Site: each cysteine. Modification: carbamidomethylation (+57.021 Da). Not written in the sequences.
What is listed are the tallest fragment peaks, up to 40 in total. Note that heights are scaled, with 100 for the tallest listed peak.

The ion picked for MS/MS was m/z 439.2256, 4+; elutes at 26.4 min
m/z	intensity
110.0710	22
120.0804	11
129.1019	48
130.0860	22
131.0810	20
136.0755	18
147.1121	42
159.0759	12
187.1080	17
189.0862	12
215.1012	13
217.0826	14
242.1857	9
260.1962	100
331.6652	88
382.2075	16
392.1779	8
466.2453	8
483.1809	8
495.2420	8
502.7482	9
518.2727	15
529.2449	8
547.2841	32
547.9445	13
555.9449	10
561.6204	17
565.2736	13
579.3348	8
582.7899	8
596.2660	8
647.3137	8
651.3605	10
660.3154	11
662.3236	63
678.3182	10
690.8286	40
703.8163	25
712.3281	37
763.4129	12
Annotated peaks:
y1 +K	147.1121
y2 +L	260.1962
y9++	579.3348
y12+++ +EEH	518.2727
y13+++ +S	547.2841
y1-H2O	129.1019
y1-NH3	130.0860
y2-H2O	242.1857
YID internal	392.1779
SEEH internal	483.1809
H immonium	110.0710
Y immonium	136.0755
Plausible peptides:
* (+43.01)-ASEEHLKQHYIDLK: 15%
* ASEEHLK(+43.01)QHYIDLK: 15%
* something unlisted: 70%
Neutral mass: 1752.873 Da

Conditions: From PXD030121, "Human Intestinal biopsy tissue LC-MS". Sample organism: Homo sapiens. Recorded for this sample: material: colon biopsy tissue; clinical group: severe ulcerative colitis; treatment: none (no infliximab history). enzyme=trypsin. MS instrument: Orbitrap Exploris 480 | fragmentation: HCD.